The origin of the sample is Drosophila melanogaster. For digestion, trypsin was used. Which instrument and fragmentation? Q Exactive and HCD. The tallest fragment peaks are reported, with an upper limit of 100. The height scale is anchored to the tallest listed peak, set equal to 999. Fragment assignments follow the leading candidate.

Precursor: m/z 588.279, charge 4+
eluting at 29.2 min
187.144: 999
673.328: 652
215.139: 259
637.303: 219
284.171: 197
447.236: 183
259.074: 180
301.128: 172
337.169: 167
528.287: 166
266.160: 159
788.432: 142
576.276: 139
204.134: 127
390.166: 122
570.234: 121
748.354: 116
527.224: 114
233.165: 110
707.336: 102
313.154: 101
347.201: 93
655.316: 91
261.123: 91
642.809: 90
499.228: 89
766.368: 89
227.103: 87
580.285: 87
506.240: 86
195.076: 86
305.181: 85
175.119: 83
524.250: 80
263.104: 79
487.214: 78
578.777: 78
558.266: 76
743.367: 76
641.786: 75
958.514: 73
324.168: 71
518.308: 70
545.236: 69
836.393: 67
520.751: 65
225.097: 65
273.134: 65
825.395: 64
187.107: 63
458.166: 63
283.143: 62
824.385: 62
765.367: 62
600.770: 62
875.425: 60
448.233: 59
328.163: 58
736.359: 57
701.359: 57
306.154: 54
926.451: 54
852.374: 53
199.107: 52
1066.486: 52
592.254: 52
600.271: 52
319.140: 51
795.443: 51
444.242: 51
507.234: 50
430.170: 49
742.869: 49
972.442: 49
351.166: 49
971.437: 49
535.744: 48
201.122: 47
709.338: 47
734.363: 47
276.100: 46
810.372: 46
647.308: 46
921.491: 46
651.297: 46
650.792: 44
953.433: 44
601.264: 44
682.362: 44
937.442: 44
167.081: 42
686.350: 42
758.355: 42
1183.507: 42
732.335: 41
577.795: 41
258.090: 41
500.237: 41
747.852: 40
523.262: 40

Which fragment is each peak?
ion	m/z
y2	284.171
y3	447.236
y4	576.276
y5	673.328
y5++	337.169
y6	836.393
y7	937.442
y7+++	313.154
y8	1066.486
y11++	732.335
b2	215.139
b6	701.359
b10++	642.809
b11++	707.336
y2-H2O	266.160
y4-H2O	558.266
y5-H2O	655.316
y5-H2O++	328.163
a2	187.144
VSH-H2O internal	306.154
VSH internal	324.168
LM[Oxidation]E internal	390.166
EYH internal	430.170
HLM[Oxidation]E internal	527.224

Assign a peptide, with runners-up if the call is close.
TIVSHYWHLM[Oxidation]ETYPEYHK, probability 98%

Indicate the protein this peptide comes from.
Larval serum protein 2 (Lsp2, Q24388), residues 415 to 432.

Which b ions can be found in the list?
b2, b6, b10 and b11.